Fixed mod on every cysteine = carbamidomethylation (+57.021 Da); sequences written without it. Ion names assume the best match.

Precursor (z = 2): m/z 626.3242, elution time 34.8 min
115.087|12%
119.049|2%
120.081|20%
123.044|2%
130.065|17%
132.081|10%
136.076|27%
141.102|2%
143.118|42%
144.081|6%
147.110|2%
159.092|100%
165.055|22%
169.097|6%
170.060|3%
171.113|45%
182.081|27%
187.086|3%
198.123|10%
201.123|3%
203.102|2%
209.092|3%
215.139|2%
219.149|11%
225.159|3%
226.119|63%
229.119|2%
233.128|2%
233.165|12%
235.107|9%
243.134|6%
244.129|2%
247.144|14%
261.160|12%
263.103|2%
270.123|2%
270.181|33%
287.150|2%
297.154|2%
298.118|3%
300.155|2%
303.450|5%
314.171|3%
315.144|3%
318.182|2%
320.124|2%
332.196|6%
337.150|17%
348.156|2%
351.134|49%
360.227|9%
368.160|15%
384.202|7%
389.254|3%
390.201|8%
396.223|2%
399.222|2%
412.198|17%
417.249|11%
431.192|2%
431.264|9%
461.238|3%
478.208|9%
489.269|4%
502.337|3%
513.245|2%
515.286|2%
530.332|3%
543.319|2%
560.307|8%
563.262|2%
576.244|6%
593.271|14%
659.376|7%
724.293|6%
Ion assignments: y1 +Y 182.081, y2 +W 368.160, y4 +PQ 593.271, b2 +AV 171.113, b3 +V 270.181, b4 +F 417.249, b5 +L 530.332, b6 +E 659.376, y3-H2O 478.208, y4-NH3 576.244, a2 143.118, a4 389.254, a5 502.337, int PQ-CO 198.123, int LE-CO 215.139, int VF-CO 219.149, int PQ 226.119, int FL-CO 233.165, int LE 243.134, int VF 247.144, int FL 261.160, int QW-CO 287.150, int QW 315.144, int VFL 360.227, int FLE 390.201, int PQW 412.198, int VFLE 489.269, F immonium 120.081, Y immonium 136.076, W immonium 159.092
Putative peptide: AVVFLEPQWY
Match confidence: 99%
Other candidates: none found
Modified residues: none; Chemical formula: C63H86N12O15; Theoretical neutral mass: 1250.6336 Da; Precursor error: +0.2 ppm; Explained intensity: 68%; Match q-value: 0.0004; Observed mass: 1250.634 Da

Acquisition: Sample organism: Homo sapiens. Sample conditions: material: sputum. Proteins were cut into peptides with trypsin. For these measurements the instrument was Q Exactive HF.